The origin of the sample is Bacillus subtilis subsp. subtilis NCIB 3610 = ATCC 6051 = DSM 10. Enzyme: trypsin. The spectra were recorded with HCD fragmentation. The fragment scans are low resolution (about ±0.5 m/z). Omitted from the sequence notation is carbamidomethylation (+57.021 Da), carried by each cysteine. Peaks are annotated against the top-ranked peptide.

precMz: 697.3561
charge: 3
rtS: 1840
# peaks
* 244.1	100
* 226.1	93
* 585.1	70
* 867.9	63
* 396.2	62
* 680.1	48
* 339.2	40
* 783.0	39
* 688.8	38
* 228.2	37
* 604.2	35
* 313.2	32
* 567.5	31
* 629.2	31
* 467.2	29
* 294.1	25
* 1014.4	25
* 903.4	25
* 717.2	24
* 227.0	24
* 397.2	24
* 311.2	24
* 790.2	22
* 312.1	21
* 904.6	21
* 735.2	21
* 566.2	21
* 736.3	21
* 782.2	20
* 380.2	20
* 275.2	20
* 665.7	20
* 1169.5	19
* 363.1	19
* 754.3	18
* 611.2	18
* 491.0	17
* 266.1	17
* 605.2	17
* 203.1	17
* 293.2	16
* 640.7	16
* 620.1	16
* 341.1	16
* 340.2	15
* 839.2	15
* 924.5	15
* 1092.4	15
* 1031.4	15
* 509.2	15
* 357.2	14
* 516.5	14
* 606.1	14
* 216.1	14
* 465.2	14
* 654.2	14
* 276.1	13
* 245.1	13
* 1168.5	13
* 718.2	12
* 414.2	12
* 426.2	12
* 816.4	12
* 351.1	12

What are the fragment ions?
y2 at 293.2; y3 at 380.2; y4 at 467.2; y5 at 604.2; y6 at 717.2; y7 at 816.4; y8 at 903.4; y9 at 1031.4; y9++ at 516.5; y10 at 1168.5; y10++ at 585.1; y13++ at 754.3; y14++ at 782.2; y15++ at 839.2; y16++ at 867.9; y17++ at 924.5; b2 at 244.1; b3 at 357.2; b4 at 414.2; y2-H2O at 275.2; b2-H2O at 226.1; b3-H2O at 339.2; b4-H2O at 396.2; b5-H2O at 509.2; b11-H2O at 1169.5; a2 at 216.1; y5 M+1 at 605.2; y6 M+1 at 718.2

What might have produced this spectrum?
ENLGLGIPQHQSVLHSSHH
Probability: 0.99

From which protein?
N-acetyl-S-alkylcysteine sulfoxide monooxygenase (cmoJ, O34974), residues 424 to 442.